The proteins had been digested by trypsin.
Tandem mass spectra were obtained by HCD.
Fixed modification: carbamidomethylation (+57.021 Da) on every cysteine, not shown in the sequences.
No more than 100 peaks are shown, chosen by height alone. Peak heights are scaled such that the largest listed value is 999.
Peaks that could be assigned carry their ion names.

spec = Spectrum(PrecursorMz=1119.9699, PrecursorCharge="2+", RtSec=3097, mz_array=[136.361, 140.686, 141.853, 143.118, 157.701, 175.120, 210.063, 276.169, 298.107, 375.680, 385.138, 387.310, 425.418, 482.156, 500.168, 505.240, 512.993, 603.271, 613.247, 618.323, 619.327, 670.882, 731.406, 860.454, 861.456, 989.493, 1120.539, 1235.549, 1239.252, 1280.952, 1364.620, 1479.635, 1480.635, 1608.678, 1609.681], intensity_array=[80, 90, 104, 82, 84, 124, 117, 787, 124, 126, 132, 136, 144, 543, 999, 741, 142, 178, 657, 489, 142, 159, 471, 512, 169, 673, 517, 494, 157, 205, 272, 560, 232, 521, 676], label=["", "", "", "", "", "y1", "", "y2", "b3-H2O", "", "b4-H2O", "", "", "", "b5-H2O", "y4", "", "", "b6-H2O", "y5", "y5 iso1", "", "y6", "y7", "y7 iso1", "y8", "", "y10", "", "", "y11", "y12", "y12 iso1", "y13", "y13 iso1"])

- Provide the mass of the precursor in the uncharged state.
  First m/z − 1.00728, then × 2: 2237.925 Da.

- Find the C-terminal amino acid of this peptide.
  Arginine (R).

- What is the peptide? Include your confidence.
  EEGSDIEDEDMEELLNDTR
Probability correct: 99%